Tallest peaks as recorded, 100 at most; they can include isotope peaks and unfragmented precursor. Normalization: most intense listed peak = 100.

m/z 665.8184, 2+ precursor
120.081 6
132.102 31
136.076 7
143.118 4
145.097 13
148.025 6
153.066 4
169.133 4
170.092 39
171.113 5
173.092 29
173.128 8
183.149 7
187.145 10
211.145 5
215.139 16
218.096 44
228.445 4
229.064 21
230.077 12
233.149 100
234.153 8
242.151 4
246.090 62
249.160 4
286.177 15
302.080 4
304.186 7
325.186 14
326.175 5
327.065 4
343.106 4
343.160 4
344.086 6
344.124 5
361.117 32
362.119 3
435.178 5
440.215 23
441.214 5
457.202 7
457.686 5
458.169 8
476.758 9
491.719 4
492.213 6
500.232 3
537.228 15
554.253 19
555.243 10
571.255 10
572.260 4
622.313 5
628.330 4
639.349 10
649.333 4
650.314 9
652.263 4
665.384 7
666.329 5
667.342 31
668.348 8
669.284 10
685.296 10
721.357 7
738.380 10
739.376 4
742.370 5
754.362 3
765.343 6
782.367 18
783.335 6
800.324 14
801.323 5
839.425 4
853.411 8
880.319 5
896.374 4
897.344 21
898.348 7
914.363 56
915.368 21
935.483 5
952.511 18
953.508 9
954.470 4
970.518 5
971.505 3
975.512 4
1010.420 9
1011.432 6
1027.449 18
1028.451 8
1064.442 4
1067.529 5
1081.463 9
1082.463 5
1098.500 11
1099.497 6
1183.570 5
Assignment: NMDPLNDNIATL
ID confidence: firm, 99%
Next best: none found
Modified residues: none; Precursor error: -0.9 ppm; Bond coverage: 10 of 11; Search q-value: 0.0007; Source protein: Myosin-9 (Myh9, Q62812); Protein's organism: Rattus norvegicus
Labelled peaks:
132.10: y1
233.15: y2
304.19: y3
970.52: y9
246.09: b2
361.12: b3
458.17: b4
571.26: b5
685.30: b6
800.32: b7
914.36: b8
1027.45: b9
215.14: y2-18
286.18: y3-18
628.33: y6-18
742.37: y7-18
952.51: y9-18
1067.53: y10-18
229.06: b2-17
343.11: b3-18
344.09: b3-17
897.34: b8-17
1010.42: b9-17
1081.46: b10-17
218.10: a2
145.10: internal AT-28
173.09: internal AT
183.15: internal PL-28
211.15: internal PL
230.08: internal ND
325.19: internal PLN
343.16: internal LND
440.22: internal DPLN
457.20: internal LNDN
554.25: internal PLNDN
667.34: internal PLNDNI
234.15: y2+i
362.12: b3+i
441.21: internal DPLN+i
572.26: b5+i
668.35: internal PLNDNI+i
801.32: b7+i
898.35: b8-17+i
915.37: b8+i
953.51: y9-18+i
1011.43: b9-17+i
1028.45: b9+i
1082.46: b10-17+i

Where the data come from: This sample is of Rattus norvegicus origin. The study profiles the proteins in two decellularized rat-derived scaffolds to judge their capacity to induce vascular regeneration as vascular grafts. It compares a decellularized polycaprolactone fiber skeleton reinforced biotube with decellularized thoracic artery using label-free proteomics. Digestion protease: trypsin. The mass spectrometer used was Orbitrap Fusion, with HCD as the fragmentation method.